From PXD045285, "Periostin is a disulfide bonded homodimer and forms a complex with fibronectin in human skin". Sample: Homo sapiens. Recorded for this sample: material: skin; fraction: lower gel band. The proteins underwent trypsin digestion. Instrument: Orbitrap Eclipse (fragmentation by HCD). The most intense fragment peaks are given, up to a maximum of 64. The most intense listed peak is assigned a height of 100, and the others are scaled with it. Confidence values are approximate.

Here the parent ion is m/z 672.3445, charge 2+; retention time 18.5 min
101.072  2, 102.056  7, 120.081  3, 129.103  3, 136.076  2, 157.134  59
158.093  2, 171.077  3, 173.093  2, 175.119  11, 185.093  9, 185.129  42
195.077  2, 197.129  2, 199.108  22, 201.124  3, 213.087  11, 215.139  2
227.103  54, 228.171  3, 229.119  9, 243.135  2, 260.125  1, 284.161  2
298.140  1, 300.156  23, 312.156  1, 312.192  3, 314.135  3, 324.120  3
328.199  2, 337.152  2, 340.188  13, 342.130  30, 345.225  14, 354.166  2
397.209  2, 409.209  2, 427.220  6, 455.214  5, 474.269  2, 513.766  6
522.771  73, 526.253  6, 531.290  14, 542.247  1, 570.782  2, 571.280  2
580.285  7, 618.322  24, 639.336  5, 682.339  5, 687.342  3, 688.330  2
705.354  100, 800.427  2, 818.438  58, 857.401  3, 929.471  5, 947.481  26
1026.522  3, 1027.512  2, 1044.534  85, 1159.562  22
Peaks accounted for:
mz,ion
175.119,y1 +R
345.225,y3 +GL
474.269,y4 +E
531.290,y5 +G
618.322,y6 +S
705.354,y7 +S
818.438,y8 +I
947.481,y9 +E
1044.534,y10 +P
522.771,y10^2
1159.562,y11 +D
580.285,y11^2
185.129,b2 +AL
300.156,b3 +D
397.209,b4 +P
526.253,b5 +E
639.336,b6 +I
158.093,y1-NH3
328.199,y3-NH3
687.342,y7-H2O
688.330,y7-NH3
800.427,y8-H2O
929.471,y9-H2O
1026.522,y10-H2O
1027.512,y10-NH3
513.766,y10-H2O^2
571.280,y11-H2O^2
157.134,a2
185.093,internal-DP-CO
199.108,internal-PE-CO
201.124,internal-IS
213.087,internal-DP
215.139,internal-EI-CO
227.103,internal-PE
229.119,internal-LD
243.135,internal-EI
324.120,internal-DPE-H2O
340.188,internal-PEI
342.130,internal-DPE
427.220,internal-PEIS
455.214,internal-LDPE
102.056,imm. E
Top candidate: ALDPEISSGEGLR
How sure: 99%
Formula: C56H94N16O22 | Error: +1.2 ppm | Intensity explained: 94% | Cleavages seen: 10 of 12 | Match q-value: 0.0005 | Order not shown by the fragments: A1-L2, G11-L12